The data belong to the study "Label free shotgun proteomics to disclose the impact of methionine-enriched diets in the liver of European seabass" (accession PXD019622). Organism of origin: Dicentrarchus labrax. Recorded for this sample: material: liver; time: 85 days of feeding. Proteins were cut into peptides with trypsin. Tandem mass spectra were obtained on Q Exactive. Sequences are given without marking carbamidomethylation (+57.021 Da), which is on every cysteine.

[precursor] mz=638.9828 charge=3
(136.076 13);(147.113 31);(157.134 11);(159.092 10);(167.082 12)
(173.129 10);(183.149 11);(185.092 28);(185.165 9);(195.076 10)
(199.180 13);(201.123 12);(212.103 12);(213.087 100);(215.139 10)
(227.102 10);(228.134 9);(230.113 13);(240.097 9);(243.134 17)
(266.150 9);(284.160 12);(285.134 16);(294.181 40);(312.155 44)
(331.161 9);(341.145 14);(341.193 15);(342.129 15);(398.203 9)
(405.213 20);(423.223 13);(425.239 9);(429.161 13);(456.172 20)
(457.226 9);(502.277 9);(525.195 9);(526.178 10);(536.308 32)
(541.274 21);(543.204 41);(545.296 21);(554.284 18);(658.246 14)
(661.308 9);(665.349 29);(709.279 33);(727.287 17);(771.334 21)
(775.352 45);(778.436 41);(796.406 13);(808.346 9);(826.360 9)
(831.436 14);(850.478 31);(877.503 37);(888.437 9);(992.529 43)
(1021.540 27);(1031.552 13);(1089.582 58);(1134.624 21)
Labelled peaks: 147.113 is y1, 167.082 is internal SP-H2O, 185.092 is internal SP, 195.076 is b2-NH3, 212.103 is b2, 213.087 is internal PD, 215.139 is internal LE-CO, 227.102 is internal PE, 243.134 is internal LE, 266.150 is internal PSV-H2O, 284.160 is internal PSV, 294.181 is y2, 312.155 is internal VPD, 341.145 is b3, 342.129 is internal PED, 405.213 is y3-H2O, 423.223 is y3, 425.239 is internal PDVL, 429.161 is internal PEDS, 456.172 is b4, 457.226 is internal DVLE, 525.195 is b5-H2O, 526.178 is b5-NH3, 536.308 is y4, 543.204 is b5, 545.296 is y9++, 554.284 is internal PDVLE, 665.349 is y5, 709.279 is b7-H2O, 727.287 is b7, 778.436 is y6, 808.346 is b8-H2O, 826.360 is b8, 877.503 is y7, 992.529 is y8, 1089.582 is y9
Sequences that fit: {"NPEDSPSVPDVLEIEFK": "almost certain, 99%"}
Modifications: none
Elemental formula: C85H131N19O31
Theoretical neutral mass: 1913.9258 Da
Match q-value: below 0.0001
Precursor neutral mass: 1913.927 Da
Order not shown by the fragments: N1-P2, P6-S7
Apparently also in the isolation window: HFATFGNLSTSAAILGNPLVAEHGK (4+), giving 285.134 is b2, 341.193 is y3, 541.274 is y5, 661.308 is b6, 775.352 is b7, 850.478 is y8, 888.437 is b8, 1021.540 is y10, 1134.624 is y11